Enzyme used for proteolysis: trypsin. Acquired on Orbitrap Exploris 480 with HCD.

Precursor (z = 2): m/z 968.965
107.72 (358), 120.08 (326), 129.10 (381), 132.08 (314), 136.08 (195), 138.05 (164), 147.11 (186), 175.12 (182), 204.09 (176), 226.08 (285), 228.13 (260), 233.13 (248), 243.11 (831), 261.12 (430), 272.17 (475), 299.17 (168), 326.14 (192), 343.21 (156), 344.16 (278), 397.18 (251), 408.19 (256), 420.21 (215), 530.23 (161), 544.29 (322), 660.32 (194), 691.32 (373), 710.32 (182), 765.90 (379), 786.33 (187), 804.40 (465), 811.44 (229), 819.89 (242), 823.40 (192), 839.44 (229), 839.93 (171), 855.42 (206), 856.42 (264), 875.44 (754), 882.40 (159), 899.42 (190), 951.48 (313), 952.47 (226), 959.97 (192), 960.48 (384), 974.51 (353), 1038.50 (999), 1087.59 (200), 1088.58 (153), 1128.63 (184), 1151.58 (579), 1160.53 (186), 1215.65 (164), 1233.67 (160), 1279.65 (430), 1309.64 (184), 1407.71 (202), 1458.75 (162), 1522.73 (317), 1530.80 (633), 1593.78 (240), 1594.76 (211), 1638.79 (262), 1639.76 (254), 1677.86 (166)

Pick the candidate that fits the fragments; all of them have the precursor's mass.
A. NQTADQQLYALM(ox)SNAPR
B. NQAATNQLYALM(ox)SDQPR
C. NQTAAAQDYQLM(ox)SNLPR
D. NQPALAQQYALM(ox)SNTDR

A fits best. Tally of matched b and y ions: 18 for A, 3 for B, 7 for C and 2 for D.

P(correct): 99%
Identified fragments:
immonium Y 136.08
y1 175.12
b2-NH3 226.08
b2 243.11
y2 272.17
b3-H2O 326.14
y3 343.21
b3 344.16
b4-H2O 397.18
b5 530.23
y5 544.29
y6 691.32
b7 786.33
y7 804.40
y8-CH4SO 811.44
y8 875.44
b8-NH3 882.40
b8 899.42
y9-CH4SO 974.51
y9 1038.50
y10-CH4SO 1087.59
y10 1151.58
y11-CH4SO 1215.65
y11 1279.65
y12 1407.71
y13 1522.73
y14 1593.78